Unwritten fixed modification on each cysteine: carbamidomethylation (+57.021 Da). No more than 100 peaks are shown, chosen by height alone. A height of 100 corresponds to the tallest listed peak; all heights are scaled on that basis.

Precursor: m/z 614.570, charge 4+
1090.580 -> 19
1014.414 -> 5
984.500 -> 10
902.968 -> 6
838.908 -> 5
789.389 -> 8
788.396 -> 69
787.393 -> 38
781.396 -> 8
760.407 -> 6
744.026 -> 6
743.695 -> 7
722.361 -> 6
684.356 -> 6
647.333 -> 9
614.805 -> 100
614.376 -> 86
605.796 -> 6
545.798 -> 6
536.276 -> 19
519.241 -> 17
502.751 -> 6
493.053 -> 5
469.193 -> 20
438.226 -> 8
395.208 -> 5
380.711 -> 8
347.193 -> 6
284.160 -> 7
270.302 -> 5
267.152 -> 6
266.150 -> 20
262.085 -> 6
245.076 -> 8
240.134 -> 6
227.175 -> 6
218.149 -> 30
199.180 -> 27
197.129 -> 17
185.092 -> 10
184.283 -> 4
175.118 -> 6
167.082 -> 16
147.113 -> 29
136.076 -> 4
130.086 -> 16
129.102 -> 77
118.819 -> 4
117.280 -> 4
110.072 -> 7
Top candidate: IINM[+15.9949]YKEIDQTPYKQEINAK
Probability correct: 0.90
Cleavages seen: 7 of 19 | Protein match: Aldehyde oxidase (AOX1, Q06278) | Position in protein: 952-971 | Neutral mass: 2454.251 Da
Assignments: y1-H2O = 129.102 | y1-NH3 = 130.086 | Y immonium = 136.076 | y1 = 147.113 | a2 = 199.180 | y2 = 218.149 | b2 = 227.175 | b8-NH3 2+ = 502.751 | y9 2+ = 545.798 | y6-H2O = 684.356 | y18 3+ = 743.695 | y18 3+ 13C = 744.026 | y19 3+ = 781.396 | y15 2+ = 902.968 | y16 2+ = 984.500 | y9 = 1090.580

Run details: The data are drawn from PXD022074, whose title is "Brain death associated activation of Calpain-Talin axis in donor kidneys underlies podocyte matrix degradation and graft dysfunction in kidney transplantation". The specimen is from Homo sapiens. The sample: run type: fraction series; material: kidney cortex biopsy, pooled; fraction: gel slice 06. The digestion used trypsin. Recorded on Q Exactive HF.